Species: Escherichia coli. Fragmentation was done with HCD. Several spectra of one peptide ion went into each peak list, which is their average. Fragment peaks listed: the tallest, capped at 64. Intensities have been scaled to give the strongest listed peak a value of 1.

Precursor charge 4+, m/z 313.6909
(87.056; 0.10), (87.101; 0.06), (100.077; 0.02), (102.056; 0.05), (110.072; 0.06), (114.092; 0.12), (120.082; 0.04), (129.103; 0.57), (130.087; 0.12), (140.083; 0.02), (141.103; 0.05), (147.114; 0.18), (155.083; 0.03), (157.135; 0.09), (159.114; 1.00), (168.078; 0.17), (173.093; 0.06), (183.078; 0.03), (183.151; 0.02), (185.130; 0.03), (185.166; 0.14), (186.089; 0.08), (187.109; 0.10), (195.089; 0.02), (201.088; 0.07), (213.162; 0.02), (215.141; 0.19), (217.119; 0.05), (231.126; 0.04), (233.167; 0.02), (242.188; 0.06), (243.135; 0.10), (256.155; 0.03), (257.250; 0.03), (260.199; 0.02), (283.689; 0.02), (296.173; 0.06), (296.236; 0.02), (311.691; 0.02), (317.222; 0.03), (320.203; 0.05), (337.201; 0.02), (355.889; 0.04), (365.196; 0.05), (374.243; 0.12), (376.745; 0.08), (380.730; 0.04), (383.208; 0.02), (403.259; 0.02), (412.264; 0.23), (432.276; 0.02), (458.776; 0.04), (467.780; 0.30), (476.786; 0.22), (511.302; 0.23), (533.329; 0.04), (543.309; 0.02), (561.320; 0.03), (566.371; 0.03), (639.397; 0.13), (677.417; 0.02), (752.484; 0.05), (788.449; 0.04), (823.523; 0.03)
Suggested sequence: SVIEALKHGGLK, 0.99
Bond coverage: 10 of 11
Protein's organism: Escherichia coli
Stretches of unproven order: S1-V2
Annotation:
ion	m/z
imm E	102.056
imm H	110.072
y1-H2O	129.103
y1-NH3	130.087
y1	147.114
internal AL-CO	157.135
y3++	159.114
internal EA-CO	173.093
internal EA-H2O	183.078
internal AL	185.130
internal VI-CO	185.166
b2	187.109
internal HG	195.089
internal EA	201.088
internal VI	213.162
internal IE-CO	215.141
y2-H2O	242.188
internal IE	243.135
y5++	256.155
y2	260.199
y6-NH3++	311.691
y3	317.222
y6++	320.203
y10+++	355.889
internal HGGL	365.196
y4	374.243
y7++	376.745
y8++	412.264
y9-H2O++	467.780
y9++	476.786
y5	511.302
y10++	533.329
y6	639.397
y7	752.484
y8	823.523